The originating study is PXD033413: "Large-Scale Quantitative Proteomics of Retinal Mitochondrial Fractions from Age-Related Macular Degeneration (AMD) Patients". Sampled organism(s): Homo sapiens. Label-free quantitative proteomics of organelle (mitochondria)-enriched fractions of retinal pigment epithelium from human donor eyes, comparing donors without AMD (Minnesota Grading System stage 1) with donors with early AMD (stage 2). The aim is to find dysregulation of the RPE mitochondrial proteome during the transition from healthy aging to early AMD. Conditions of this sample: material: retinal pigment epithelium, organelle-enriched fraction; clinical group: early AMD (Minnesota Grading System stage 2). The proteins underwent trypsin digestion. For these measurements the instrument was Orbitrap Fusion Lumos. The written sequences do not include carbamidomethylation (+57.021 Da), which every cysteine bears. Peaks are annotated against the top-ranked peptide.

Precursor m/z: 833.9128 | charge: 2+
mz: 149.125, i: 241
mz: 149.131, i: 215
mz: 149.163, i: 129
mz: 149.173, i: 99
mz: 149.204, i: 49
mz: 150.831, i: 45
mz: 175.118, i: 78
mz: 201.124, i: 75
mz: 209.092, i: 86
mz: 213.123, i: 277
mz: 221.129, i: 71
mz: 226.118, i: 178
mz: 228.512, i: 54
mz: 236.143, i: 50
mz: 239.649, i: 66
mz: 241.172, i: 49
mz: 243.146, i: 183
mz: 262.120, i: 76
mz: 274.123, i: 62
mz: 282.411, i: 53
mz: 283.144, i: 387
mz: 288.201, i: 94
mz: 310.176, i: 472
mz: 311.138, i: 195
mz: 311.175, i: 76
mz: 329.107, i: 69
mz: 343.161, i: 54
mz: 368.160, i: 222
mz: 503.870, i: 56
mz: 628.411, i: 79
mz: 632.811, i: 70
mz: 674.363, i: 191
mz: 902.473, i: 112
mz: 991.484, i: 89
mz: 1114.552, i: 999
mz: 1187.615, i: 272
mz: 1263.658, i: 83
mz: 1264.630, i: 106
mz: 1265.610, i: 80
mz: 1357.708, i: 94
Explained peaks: 175.12 y1, 288.20 y2, 674.36 y5, 902.47 y7, 1114.55 y9, 311.14 b2, 283.14 a2
Ranking: {"YFNKPDIDAWELR": "near certain"}
Mods: none; Calculated monoisotopic mass: 1665.8151 Da; Error: -2.4 ppm; Share of listed intensity explained: 35%; Bonds covered: 6 of 12; Protein: Cytochrome c oxidase subunit 5A, mitochondrial (COX5A, P20674); Residues: 59-71; Termini: one end was not made by the enzyme; Order not fixed by the main ion series: Y1-F2, N3-K4, P5-D6, I7-D8, A9-E11